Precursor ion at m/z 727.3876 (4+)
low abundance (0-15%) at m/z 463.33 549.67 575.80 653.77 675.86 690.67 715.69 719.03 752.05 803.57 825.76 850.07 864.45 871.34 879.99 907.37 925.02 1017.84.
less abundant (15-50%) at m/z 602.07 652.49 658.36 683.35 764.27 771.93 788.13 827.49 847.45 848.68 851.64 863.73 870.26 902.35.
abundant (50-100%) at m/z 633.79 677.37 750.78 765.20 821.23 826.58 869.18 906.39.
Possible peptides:
#1 MGGEGLLPQNVGLLYVGGYERPFAQIK (confidence 90%)
Modifications: none | Mass error: +1.8 ppm | Share of listed intensity explained: 33% | Cleavages seen: 6 of 26 | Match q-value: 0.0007 | Species: Homo sapiens | Residues the ladder does not order: M1-L7, P8-V11, G12-L13, V16-G17, G18-K27
Peak identities: b13^2+ 633.79; b7 658.36; b14^2+ 690.67; y20^3+ 750.78; y13^2+ 764.27; b15^2+ 771.93; y14^2+ 821.23; b17^2+ 850.07; y16^2+ 906.39

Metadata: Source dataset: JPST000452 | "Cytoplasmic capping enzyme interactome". The sample was prepared from Homo sapiens. The study maps the interaction partners of the cytoplasmic capping enzyme in human cells. Two approaches are used: formaldehyde crosslinking with pull-down of tagged capping enzyme versus an EGFP control, and proximity-dependent biotinylation (BioID) with a BirA-capping enzyme fusion versus BirA alone. Experimental condition: treatment: bait BirA-cytoplasmic capping enzyme fusion. The digest was prepared with trypsin. Tandem mass spectra were obtained on LTQ Orbitrap Elite. Fragments were measured at unit resolution, so match them within 0.5 m/z.